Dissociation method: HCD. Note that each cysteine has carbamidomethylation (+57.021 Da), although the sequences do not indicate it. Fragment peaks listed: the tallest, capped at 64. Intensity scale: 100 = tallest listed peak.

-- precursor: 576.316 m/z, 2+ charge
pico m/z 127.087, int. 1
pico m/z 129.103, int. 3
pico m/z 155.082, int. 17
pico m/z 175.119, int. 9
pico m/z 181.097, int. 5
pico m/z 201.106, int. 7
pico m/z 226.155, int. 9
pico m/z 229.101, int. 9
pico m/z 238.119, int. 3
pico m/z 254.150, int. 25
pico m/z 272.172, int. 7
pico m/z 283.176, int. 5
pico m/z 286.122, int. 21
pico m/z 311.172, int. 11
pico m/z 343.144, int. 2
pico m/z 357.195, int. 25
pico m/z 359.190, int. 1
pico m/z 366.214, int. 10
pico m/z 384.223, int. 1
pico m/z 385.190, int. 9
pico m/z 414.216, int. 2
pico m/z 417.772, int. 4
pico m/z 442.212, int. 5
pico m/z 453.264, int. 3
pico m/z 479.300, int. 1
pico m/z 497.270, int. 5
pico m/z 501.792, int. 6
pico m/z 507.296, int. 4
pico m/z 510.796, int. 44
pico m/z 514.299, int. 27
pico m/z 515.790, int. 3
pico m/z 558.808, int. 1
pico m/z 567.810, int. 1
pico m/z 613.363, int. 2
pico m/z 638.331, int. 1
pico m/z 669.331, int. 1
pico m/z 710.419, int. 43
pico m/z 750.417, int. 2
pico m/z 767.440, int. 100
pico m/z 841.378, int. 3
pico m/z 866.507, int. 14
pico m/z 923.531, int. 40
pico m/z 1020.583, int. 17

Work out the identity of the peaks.
  127.087 int PG-CO
  155.082 int PG
  175.119 y1
  201.106 a2
  229.101 b2
  254.150 int PGV
  286.122 b3
  311.172 int PGVG
  357.195 a4
  384.223 y7 2+
  385.190 b4
  414.216 a5
  442.212 b5
  453.264 y9-H2O 2+
  497.270 y4-NH3
  501.792 y10-H2O 2+
  507.296 int PGVGPV
  510.796 y10 2+
  514.299 y4
  613.363 y5
  638.331 b7
  710.419 y6
  750.417 y7-NH3
  767.440 y7
  866.507 y8
  923.531 y9
  1020.583 y10

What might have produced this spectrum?
MPGVGPVPLER, probability 0.99

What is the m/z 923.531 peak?
The peak at m/z 923.531 comes from y9, that is, the last 9 residues (GVGPVPLER), charge 1+.

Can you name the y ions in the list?
y1, y4, y5, y6, y7, y8, y9 and y10.

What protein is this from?
Cleavage stimulation factor subunit 2 tau variant (CSTF2T, Q9H0L4), residues 292 to 302.

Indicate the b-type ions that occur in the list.
b2, b3, b4, b5 and b7.